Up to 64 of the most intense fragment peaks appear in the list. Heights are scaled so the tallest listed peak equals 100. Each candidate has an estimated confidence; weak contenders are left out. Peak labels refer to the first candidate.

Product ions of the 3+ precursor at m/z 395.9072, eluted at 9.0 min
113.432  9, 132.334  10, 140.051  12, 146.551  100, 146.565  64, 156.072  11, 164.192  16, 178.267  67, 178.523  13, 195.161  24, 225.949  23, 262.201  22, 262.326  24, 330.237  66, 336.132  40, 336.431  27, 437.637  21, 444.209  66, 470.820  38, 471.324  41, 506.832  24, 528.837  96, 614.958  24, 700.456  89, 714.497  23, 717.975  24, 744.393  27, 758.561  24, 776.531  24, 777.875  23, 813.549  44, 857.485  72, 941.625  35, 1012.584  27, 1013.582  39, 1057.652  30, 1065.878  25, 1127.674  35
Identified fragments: 744.393 z6; 857.485 z7; 1013.582 z8; 330.237 c2; 700.456 c5; 813.549 c6; 941.625 c7; 471.324 c7^2; 528.837 c8^2; 1012.584 y8-NH3
Potential peptides:
1) RRLKELKDQ | firm, 99%
Formula: C50H92N18O15
Calculated mass: 1184.6990 Da
Mass error: +0.7 ppm
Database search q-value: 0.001
Precursor neutral mass: 1184.700 Da
Residues the ladder does not order: K4-E5

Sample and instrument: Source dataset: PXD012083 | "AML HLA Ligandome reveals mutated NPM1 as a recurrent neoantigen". The sample was taken from Homo sapiens. Sample conditions: clinical group: acute myeloid leukemia; extract: HLA-bound peptides (immunoprecipitation). Take into account that no protease digestion was applied to these peptides. Which fragmentation method? EThcD.